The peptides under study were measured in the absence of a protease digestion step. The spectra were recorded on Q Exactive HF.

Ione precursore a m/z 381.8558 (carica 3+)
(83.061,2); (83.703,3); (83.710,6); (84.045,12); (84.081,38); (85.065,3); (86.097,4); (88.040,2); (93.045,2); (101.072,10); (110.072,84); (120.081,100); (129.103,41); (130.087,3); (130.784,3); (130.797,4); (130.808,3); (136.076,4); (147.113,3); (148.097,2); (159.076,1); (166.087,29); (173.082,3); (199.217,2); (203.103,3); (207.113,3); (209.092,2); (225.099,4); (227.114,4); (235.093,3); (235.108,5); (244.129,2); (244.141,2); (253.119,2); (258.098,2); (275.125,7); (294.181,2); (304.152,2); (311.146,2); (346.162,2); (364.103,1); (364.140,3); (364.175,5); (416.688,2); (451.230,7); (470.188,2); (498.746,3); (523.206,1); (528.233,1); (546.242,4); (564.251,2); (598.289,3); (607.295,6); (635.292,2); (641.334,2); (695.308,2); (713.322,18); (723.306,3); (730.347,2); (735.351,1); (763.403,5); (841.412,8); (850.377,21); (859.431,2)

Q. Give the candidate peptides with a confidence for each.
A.
  HSRPEQDKF, firm

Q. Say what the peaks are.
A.
166.087	y1
294.181	y2
225.099	b2
607.295	b5
304.152	b5++
735.351	b6
850.377	b7
451.230	y7-H2O++
364.175	b3-NH3
416.688	b7-H2O++
244.129	internal DK
244.141	internal SR
470.188	internal PEQD
84.045	immonium E-H2O
84.081	immonium K-NH3
88.040	immonium D
101.072	immonium Q
110.072	immonium H
120.081	immonium F

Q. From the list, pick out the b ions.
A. b2, b5, b6 and b7.

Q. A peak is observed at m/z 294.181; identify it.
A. The signal at m/z 294.181 corresponds to y2, namely the last 2 residues (KF), charge 1+.

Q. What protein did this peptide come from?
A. Dynactin subunit 2 (DCTN2, Q13561), residues 210 to 218.